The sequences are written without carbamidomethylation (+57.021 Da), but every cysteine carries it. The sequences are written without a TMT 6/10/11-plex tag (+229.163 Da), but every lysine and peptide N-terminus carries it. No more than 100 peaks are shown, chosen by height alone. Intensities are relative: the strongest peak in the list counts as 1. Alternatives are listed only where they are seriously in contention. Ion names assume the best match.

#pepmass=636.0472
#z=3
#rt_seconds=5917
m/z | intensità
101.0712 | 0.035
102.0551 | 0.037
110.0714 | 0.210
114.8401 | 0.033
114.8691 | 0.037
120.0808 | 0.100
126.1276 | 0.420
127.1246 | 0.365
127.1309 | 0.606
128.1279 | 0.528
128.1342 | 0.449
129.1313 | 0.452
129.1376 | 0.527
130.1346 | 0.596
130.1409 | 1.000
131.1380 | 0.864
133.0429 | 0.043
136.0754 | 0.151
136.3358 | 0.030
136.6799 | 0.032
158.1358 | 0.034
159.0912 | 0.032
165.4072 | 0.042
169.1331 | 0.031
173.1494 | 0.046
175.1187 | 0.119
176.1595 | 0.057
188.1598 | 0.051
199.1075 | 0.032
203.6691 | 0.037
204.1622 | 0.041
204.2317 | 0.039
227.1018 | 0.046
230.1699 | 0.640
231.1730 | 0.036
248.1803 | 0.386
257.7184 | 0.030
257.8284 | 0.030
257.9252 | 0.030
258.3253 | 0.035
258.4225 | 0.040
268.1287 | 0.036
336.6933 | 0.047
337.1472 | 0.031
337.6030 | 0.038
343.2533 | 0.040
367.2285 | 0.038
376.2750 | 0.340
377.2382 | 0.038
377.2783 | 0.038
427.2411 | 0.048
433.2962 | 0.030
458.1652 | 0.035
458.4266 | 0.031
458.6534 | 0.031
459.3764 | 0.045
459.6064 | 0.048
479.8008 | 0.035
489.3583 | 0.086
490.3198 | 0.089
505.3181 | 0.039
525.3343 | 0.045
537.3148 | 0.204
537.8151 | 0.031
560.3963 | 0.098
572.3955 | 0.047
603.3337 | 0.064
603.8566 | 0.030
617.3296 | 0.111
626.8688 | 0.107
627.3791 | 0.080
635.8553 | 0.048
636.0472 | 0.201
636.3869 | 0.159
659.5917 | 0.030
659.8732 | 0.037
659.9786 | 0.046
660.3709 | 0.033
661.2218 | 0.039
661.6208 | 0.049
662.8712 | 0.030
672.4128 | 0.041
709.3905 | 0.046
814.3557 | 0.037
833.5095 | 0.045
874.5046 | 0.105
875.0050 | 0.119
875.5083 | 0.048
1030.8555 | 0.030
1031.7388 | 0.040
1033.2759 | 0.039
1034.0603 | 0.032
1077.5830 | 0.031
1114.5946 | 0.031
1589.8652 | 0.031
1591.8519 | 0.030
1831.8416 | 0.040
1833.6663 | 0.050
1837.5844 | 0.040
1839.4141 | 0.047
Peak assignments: 376.2750 = y1 +K; 489.3583 = y2 +L; 560.3963 = y3 +A; 833.5095 = y5 +CI; 1077.5830 = y7 +EN[Deamidated]; 343.2533 = b1 +L; 479.8008 = b4++ +KEE; 537.3148 = b5++ +N[Deamidated]; 617.3296 = b6++ +C; 709.3905 = b8++ +IA; 636.0472 = p+++; 102.0551 = immonium E; 133.0429 = immonium C(cam); 230.1699 = whole tag; 126.1276 = reporter; 127.1246 = reporter; 127.1309 = reporter; 128.1279 = reporter; 128.1342 = reporter; 129.1313 = reporter; 129.1376 = reporter; 130.1346 = reporter; 130.1409 = reporter; 131.1380 = reporter; 231.1730 = whole tag 13C; 377.2783 = y1 13C; 537.8151 = b5++ 13C; 636.3869 = p+++ 13C
Peptide: LKEEN[Deamidated]CIALK (confidence 0.99)
Modified residues: deamidation on N5
Calculated mass: 1905.1214 Da
Error: -0.8 ppm
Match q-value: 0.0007
Protein: Golgb1 protein (Golgb1, B2RWW2)
Location: 2216-2225
Species: Mus musculus
Residues whose order the peaks leave open: K2-E3

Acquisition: Sample source (organism): Mus musculus. The digest was prepared with trypsin. For these measurements the instrument was Q Exactive and fragmentation was done by HCD.